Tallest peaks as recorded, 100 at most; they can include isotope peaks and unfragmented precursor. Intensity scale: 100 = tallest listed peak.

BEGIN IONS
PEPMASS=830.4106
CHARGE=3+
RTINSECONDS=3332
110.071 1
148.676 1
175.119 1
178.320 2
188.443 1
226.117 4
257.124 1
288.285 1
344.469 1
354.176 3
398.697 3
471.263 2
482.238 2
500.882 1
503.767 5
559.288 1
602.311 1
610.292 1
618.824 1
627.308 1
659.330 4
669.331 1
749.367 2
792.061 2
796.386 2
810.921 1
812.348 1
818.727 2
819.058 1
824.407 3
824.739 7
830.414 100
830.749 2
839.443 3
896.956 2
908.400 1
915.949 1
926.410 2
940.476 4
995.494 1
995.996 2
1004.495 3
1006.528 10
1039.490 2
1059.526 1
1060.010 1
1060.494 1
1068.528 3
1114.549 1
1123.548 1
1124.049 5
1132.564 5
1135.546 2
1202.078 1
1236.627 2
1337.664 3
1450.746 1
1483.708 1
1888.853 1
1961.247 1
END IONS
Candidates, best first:
1. PQQQQSDGGLLTTEPLHGMPAQR - very strong, 99%
Molecular formula: C104H169N33O36S
Precursor mass error: -1.2 ppm
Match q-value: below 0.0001
Specificity: one end was not made by the enzyme
Fragment annotation: y1 +R = 175.119; y4 +PAQ = 471.263; y5 +M = 602.311; y6 +G = 659.330; y7 +H = 796.386; y7++ = 398.697; y9 +PL = 1006.528; y9++ = 503.767; y10 +E = 1135.546; y11 +T = 1236.627; y11++ = 618.824; y12 +T = 1337.664; y12++ = 669.331; y13 +L = 1450.746; y15++ +GL = 810.921; y16++ +G = 839.443; y17++ +D = 896.956; y18++ +S = 940.476; y19++ +Q = 1004.495; y20++ +Q = 1068.528; y21++ +Q = 1132.564; b2 +PQ = 226.117; b3 +Q = 354.176; b4 +Q = 482.238; b5 +Q = 610.292; b7 +SD = 812.348; b9 +GG = 926.410; b10 +L = 1039.490; b14 = 1483.708; b17++ +PLH = 915.949; y10-H2O++ = 559.288; y19-H2O++ = 995.494; y19-NH3++ = 995.996; y20-H2O++ = 1059.526; y20-NH3++ = 1060.010; y21-H2O++ = 1123.548; y21-NH3++ = 1124.049; b9-H2O = 908.400; p-H2O+++ = 824.407; p-NH3+++ = 824.739; p+++ = 830.414; QQ internal = 257.124; Imm-H = 110.071; p+++ M+1 = 830.749

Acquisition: Species listed for the study: Yarrowia lipolytica and Rhodotorula toruloides. Proteins were proteolysed with trypsin. Frag. method: HCD.